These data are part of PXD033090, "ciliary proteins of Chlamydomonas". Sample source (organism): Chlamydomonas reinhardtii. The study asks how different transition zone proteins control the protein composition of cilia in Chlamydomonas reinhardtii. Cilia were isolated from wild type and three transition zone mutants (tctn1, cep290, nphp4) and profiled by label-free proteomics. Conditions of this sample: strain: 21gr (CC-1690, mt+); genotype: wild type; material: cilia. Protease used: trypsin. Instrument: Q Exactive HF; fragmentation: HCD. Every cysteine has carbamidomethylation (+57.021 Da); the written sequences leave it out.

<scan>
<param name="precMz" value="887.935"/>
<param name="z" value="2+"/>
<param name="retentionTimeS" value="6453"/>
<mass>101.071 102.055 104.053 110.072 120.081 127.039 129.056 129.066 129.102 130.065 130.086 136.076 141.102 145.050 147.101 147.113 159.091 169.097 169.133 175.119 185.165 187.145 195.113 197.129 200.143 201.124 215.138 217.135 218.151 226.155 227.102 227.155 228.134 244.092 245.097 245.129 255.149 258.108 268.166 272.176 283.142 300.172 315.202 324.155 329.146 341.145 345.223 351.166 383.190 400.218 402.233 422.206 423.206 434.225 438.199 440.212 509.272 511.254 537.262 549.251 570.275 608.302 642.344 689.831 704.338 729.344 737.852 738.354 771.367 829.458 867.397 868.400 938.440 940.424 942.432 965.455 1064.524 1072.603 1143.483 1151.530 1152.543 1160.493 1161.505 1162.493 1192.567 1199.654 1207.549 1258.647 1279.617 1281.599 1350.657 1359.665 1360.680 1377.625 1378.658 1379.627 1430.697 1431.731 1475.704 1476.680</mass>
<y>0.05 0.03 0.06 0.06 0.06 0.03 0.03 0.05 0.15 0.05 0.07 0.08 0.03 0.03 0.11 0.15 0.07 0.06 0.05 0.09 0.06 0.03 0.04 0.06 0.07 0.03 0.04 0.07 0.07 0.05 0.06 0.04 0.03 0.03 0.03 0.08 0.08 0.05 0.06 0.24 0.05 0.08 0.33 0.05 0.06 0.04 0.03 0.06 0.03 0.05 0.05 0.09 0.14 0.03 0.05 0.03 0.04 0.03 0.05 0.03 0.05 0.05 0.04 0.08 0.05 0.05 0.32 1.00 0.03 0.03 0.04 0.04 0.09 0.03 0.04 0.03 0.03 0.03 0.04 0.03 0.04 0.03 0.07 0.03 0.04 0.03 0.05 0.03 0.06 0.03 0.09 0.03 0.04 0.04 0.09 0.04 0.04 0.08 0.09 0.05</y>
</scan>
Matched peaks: 147.113 = y1, 218.151 = y2, 315.202 = y3, 402.233 = y4, 704.338 = y7, 867.397 = y8, 938.440 = y9, 1152.543 = y11, 1281.599 = y12, 689.831 = y13^2, 1475.704 = y14, 300.172 = b2, 738.354 = b6, 129.102 = y1-18, 130.086 = y1-17, 201.124 = y2-17, 729.344 = y14-18^2, 272.176 = a2, 324.155 = PPE internal, 102.055 = Imm-E, 104.053 = Imm-M, 136.076 = Imm-Y, 159.091 = Imm-W, 868.400 = y8 M+1
Sequences that fit:
  WLPPEN(deam)VAYGNMSPAK 0.35